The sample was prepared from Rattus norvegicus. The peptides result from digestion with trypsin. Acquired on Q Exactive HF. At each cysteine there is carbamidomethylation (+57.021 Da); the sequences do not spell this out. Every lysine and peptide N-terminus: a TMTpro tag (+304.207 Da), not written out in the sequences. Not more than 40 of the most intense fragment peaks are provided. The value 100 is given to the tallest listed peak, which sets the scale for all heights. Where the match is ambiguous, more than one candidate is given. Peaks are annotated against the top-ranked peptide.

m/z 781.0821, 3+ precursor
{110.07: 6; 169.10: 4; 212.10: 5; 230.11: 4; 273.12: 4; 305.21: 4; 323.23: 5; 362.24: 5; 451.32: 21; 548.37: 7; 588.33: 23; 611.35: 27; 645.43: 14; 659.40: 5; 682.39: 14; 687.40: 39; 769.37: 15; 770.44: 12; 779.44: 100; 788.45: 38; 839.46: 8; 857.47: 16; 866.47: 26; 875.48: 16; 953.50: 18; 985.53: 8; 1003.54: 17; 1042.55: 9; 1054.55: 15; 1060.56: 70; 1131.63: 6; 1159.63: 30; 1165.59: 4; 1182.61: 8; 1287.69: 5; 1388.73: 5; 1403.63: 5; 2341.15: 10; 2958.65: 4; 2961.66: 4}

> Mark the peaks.
451.32 [y1 +K] | 611.35 [y2 +C] | 682.39 [y3 +A] | 779.44 [y4 +P] | 866.47 [y5 +S] | 953.50 [y6 +S] | 1054.55 [y7 +T] | 1182.61 [y8 +Q] | 362.24 [b1 +G] | 588.33 [b3 +PE] | 687.40 [b4 +V] | 788.45 [b5 +T] | 875.48 [b6 +S] | 1003.54 [b7 +Q] | 1060.56 [b8 +G] | 1159.63 [b9 +V] | 1287.69 [b10 +Q] | 1388.73 [b11 +T] | 1165.59 [y8-NH3] | 770.44 [b5-H2O] | 857.47 [b6-H2O] | 985.53 [b7-H2O] | 1042.55 [b8-H2O] | 659.40 [a4] | 1131.63 [a9] | 169.10 [internal-PA] | 212.10 [internal-QT-H2O] | 230.11 [internal-QT] | 273.12 [internal-SQG] | 305.21 [whole tag]

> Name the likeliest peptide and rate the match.
GPEVTSQGVQTSSPACK [0.99]

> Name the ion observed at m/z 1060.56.
Ion: b8. m/z: 1060.56. Corresponds to the first 8 residues (GPEVTSQG), charge 1+.